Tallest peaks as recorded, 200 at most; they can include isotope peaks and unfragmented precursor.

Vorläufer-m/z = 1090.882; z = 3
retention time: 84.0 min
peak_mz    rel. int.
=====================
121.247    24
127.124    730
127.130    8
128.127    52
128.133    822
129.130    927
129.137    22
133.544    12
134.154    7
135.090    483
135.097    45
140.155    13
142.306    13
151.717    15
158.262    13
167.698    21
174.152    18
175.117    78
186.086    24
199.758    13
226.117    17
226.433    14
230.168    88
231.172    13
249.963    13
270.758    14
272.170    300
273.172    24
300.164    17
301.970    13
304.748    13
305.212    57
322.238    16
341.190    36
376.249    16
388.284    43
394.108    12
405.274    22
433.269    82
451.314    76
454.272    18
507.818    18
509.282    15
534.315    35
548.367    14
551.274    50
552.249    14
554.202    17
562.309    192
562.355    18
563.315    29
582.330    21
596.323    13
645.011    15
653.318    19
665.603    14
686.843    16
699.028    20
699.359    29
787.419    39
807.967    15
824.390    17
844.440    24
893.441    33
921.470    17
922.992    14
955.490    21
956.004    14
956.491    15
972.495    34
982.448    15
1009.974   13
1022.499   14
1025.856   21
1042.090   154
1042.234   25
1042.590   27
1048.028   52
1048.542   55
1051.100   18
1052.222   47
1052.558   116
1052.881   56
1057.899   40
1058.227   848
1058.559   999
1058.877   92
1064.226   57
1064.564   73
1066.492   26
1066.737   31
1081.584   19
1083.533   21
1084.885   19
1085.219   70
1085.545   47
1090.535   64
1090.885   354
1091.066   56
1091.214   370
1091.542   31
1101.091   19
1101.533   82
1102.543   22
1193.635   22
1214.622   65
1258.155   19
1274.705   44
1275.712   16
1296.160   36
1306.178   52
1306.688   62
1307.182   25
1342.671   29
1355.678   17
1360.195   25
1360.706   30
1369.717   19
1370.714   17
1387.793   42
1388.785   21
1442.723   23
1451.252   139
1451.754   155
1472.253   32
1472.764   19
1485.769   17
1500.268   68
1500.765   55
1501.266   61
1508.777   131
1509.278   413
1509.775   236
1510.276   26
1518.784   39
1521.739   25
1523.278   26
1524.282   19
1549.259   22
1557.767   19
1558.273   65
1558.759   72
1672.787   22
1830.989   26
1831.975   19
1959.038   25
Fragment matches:
175.117	y1 +R
272.170	y2 +P
552.249	y4 +LS[Phospho]
686.843	y8²⁺
1485.769	y9 +I
921.470	y12²⁺ +ENL
433.269	b1 +[TMTpro]-Q
562.309	b2 +E
787.419	b4 +PQ
844.440	b5 +G
972.495	b6 +Q
1101.533	b7 +E
1214.622	b8 +I
1342.671	b9 +Q
1672.787	b12 +SEN
1296.160	b17²⁺
1360.195	b18²⁺ +Q
341.190	y3-H3PO4
454.272	y4-H3PO4
582.330	y5-H3PO4
507.818	y6-H3PO4²⁺
1274.705	y8-H3PO4
1387.793	y9-H3PO4
807.967	y11-H3PO4²⁺
1830.989	y13-H3PO4
1959.038	y14-H3PO4
1101.091	y16-H3PO4²⁺
1193.635	y18-H3PO4²⁺
1306.178	y20-H3PO4²⁺
1083.533	b7-H2O
1451.252	b20-H3PO4²⁺
405.274	a1
534.315	a2
1058.227	precursor-H3PO4³⁺
1084.885	precursor-H2O³⁺
1085.219	precursor-NH3³⁺
1090.885	precursor³⁺
186.086	QG internal
226.117	PQ internal
653.318	PQGQEI internal
305.212	tag ion
127.124	tag reporter
127.130	tag reporter
128.127	tag reporter
128.133	tag reporter
129.130	tag reporter
129.137	tag reporter
134.154	tag reporter
273.172	y2+i
563.315	b2+i
1058.559	precursor-H3PO4³⁺+i
1085.545	precursor-NH3³⁺+i
1091.214	precursor³⁺+i
1091.542	precursor³⁺+2i
1102.543	b7+i
1275.712	y8-H3PO4+i
1306.688	y20-H3PO4²⁺+i
1307.182	y20-H3PO4²⁺+2i
1360.706	b18²⁺+i
1388.785	y9-H3PO4+i
1451.754	b20-H3PO4²⁺+i
Possible sequences:
- [TMTpro]-QEPQGQEIQSENLIMEK[TMTpro]QLS[Phospho]PR [weak, 50%]
- [TMTpro]-QEPQGQEIQSENIIMEK[TMTpro]QLS[Phospho]PR [weak, 50%]

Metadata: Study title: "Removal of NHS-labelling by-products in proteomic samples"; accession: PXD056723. Species listed for the study: Homo sapiens and Bos taurus. Sample details: strain: Expi293; material: cell line tryptic peptides; treatment: pooled quench conditions; extract: phosphopeptide enriched (Zr IMAC); pooled channels: Tris, hydroxylamine, methylamine quench. Protease used: trypsin. Mass spectrometer: Orbitrap Ascend. Fragmentation method: HCD.